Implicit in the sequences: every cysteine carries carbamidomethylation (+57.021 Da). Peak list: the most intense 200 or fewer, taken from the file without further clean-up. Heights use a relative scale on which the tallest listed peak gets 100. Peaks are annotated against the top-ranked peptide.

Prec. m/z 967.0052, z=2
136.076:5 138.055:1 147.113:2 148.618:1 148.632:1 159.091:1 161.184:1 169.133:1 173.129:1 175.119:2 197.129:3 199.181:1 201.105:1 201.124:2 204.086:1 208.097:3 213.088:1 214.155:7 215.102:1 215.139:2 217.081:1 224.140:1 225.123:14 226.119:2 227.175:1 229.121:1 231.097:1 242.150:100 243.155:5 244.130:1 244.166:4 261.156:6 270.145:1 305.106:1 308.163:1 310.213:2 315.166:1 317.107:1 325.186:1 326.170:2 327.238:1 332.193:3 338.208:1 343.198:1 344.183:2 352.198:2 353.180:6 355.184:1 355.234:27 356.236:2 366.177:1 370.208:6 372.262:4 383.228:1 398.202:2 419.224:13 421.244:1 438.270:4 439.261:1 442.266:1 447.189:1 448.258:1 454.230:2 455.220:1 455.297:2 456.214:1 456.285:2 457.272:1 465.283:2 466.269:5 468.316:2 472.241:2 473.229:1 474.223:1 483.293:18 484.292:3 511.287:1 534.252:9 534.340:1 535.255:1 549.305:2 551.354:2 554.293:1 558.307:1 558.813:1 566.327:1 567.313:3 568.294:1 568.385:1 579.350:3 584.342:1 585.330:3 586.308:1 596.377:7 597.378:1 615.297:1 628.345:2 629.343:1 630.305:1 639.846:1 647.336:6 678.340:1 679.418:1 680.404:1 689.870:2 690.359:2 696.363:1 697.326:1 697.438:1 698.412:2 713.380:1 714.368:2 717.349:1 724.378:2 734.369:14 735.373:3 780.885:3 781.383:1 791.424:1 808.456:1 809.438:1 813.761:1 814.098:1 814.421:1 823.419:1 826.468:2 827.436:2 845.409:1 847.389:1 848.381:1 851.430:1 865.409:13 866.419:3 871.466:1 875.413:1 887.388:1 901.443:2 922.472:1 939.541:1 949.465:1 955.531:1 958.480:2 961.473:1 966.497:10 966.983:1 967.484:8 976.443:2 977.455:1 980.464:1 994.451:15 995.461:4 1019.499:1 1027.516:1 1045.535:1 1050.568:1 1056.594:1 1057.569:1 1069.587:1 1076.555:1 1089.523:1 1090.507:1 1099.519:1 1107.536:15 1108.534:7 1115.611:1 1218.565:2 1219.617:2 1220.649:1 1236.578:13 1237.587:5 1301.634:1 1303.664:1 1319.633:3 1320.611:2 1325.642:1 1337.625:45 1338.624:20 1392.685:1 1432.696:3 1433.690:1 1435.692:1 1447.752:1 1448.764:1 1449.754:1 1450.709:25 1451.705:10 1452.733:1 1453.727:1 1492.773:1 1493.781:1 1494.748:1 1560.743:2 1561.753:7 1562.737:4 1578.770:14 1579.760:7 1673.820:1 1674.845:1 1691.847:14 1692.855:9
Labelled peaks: 147.113 y1 +K; 261.156 y2 +N; 332.193 y3 +A; 419.224 y4 +S; 534.252 y5 +D; 647.336 y6 +L; 734.369 y7 +S; 865.409 y8 +M; 994.451 y9 +E; 1107.536 y10 +L; 1236.578 y11 +E; 1337.625 y12 +T; 1450.709 y13 +I; 1578.770 y14 +Q; 1691.847 y15 +I; 242.150 b2 +LQ; 355.234 b3 +I; 483.293 b4 +Q; 596.377 b5 +I; 826.468 b7 +TE; 244.130 y2-NH3; 315.166 y3-NH3; 630.305 y6-NH3; 717.349 y7-NH3; 848.381 y8-NH3; 976.443 y9-H2O; 1089.523 y10-H2O; 1090.507 y10-NH3; 1218.565 y11-H2O; 1320.611 y12-NH3; 1432.696 y13-H2O; 1561.753 y14-NH3; 780.885 y14-H2O(2+); 224.140 b2-H2O; 225.123 b2-NH3; 338.208 b3-NH3; 465.283 b4-H2O; 466.269 b4-NH3; 579.350 b5-NH3; 679.418 b6-H2O; 680.404 b6-NH3; 808.456 b7-H2O; 809.438 b7-NH3; 214.155 a2; 327.238 a3; 455.297 a4; 568.385 a5; 958.480 precursor-NH3(2+); 173.129 int SL-CO; 197.129 int IT-H2O; 201.124 int SL; 213.088 int TE-H2O; 215.139 int IT; 229.121 int LD; 231.097 int TE; 325.186 int QIT-H2O; 326.170 int ITE-H2O; 343.198 int QIT; 344.183 int ITE; 370.208 int QIQ; 447.189 int MSLD; 456.285 int IQIT; 472.241 int QITE; 243.155 b2 isotope; 356.236 b3 isotope; 484.292 b4 isotope; 535.255 y5 isotope; 597.378 b5 isotope; 735.373 y7 isotope; 781.383 y14-H2O(2+) isotope; 866.419 y8 isotope; 995.461 y9 isotope; 1108.534 y10 isotope; 1237.587 y11 isotope; 1338.624 y12 isotope; 1433.690 y13-H2O isotope; 1451.705 y13 isotope; 1579.760 y14 isotope; 1692.855 y15 isotope
Possible sequences:
- LQIQITELEMSLDSANK: 99%
Mods: none | Molecular formula: C82H141N21O30S | Error: +4.4 ppm | Cleavages seen: 15 of 16 | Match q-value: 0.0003 | Species: Psylliodes chrysocephalus | Residues the ladder does not order: L1-Q2

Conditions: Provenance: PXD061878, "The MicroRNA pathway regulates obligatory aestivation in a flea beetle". Organism of origin: Psylliodes chrysocephalus. Sample conditions: material: whole body, adult females (pool of 4). Digestion was done with trypsin. Instrument used: Q Exactive. Fragmentation used: HCD.